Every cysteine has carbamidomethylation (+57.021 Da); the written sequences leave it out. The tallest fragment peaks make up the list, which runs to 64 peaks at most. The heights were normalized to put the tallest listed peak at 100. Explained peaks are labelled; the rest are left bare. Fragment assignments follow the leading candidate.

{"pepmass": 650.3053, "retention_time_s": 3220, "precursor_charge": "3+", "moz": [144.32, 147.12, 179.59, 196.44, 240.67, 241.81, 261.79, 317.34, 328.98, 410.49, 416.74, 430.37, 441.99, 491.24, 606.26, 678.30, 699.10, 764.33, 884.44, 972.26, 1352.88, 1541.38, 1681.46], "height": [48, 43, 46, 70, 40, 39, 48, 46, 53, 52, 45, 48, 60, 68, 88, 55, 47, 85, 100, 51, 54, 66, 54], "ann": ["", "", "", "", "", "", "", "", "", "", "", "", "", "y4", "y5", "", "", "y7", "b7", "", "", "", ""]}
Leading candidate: LQRELEDATESADAMNR (prob. 0.90)
Mods: none
Chemical formula: C77H129N25O32S
Error: -0.8 ppm
Share of listed intensity explained: 26%
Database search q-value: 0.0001

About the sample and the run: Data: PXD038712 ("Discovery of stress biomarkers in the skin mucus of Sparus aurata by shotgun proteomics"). Organism of origin: Sparus aurata. Sample details: material: skin mucus; treatment: hypoxia. Protease: trypsin. Analysis was carried out on Q Exactive.